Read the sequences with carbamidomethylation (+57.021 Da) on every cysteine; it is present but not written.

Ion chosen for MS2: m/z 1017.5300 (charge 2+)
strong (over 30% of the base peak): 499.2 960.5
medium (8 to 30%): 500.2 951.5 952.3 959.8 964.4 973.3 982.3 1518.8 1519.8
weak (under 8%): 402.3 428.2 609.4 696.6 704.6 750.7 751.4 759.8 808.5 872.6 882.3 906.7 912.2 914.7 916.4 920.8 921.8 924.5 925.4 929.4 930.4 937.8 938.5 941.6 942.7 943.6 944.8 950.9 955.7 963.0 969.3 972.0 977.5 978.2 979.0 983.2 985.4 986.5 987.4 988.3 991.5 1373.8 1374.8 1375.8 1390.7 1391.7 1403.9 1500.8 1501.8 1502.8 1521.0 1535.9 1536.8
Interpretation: DRKIRCVYSTKQPPQSA - near certain, 99%
Molecular formula: C86H144N28O27S | Calculated monoisotopic mass: 2033.0476 Da | Bond coverage: 4 of 16 | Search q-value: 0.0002 | Source protein: Vesicle-associated membrane protein-associated protein scs2 (scs2, O60119) | Position in protein: 117-133 | Residues the ladder does not order: R2-Q12, P14-S16
Explained peaks:
* 402.3 = y4
* 499.2 = y5
* 500.2 = y5 13C
* 609.4 = y6-H2O
* 925.4 = y9-H2O
* 960.5 = y16++
* 973.3 = b16++
* 1390.7 = b11-NH3
* 1391.7 = b11-NH3 13C
* 1518.8 = b12-NH3
* 1519.8 = b12-NH3 13C
* 1535.9 = b12
* 1536.8 = b12 13C

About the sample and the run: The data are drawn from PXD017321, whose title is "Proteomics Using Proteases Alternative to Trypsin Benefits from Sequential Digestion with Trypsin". organism=Schizosaccharomyces pombe OY26. The sample: strain: oy26; material: whole cell lysate; extract: in-gel digest with AspN. The proteins were cleaved with Asp-N. Fragmentation: CID; instrument: LTQ Orbitrap Elite. Expect fragment mass errors of up to 0.5 m/z.